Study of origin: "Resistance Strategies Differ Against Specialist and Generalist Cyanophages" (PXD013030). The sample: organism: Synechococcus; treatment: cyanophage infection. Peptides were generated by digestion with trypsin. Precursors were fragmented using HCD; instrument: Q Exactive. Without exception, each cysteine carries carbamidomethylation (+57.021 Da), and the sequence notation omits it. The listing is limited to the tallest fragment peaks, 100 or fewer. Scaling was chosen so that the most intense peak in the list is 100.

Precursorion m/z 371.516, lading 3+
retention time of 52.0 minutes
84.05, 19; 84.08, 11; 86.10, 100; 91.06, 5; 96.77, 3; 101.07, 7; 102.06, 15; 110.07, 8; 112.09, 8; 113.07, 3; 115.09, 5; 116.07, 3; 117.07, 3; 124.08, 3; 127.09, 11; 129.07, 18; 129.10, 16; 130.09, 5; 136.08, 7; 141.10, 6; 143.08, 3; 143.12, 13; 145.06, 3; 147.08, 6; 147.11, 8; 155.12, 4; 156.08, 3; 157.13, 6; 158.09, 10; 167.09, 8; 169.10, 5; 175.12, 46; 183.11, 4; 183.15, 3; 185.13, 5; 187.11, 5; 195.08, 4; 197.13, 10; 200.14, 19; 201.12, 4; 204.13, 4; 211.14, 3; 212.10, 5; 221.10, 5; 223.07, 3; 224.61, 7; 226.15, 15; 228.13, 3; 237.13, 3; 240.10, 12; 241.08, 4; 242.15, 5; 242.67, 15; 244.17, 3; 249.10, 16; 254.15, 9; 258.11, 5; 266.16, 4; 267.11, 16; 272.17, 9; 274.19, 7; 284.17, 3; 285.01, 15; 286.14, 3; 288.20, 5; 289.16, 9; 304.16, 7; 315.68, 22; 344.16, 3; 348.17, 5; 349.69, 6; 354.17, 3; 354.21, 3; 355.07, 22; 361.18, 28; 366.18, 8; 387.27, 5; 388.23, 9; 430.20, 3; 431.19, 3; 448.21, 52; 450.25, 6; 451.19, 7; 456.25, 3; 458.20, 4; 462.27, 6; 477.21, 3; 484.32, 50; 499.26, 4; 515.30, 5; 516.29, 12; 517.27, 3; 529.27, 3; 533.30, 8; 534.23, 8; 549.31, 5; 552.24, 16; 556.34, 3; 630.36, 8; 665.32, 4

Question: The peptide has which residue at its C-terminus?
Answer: Arginine, i.e. R.

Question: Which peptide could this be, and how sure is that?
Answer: EHVEGLSGER - very strong

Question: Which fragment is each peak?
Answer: 175.12: y1 +R, 304.16: y2 +E, 361.18: y3 +G, 448.21: y4 +S, 224.61: y4++, 267.11: b2 +EH, 366.18: b3 +V, 552.24: b5 +EG, 665.32: b6 +L, 158.09: y1-NH3, 344.16: y3-NH3, 430.20: y4-H2O, 431.19: y4-NH3, 249.10: b2-H2O, 348.17: b3-H2O, 477.21: b4-H2O, 534.23: b5-H2O, 102.06: a1, 286.14: int(VEG), 84.05: Imm-E-H2O, 86.10: Imm-L/I, 110.07: Imm-H, 112.09: Imm-R-NH3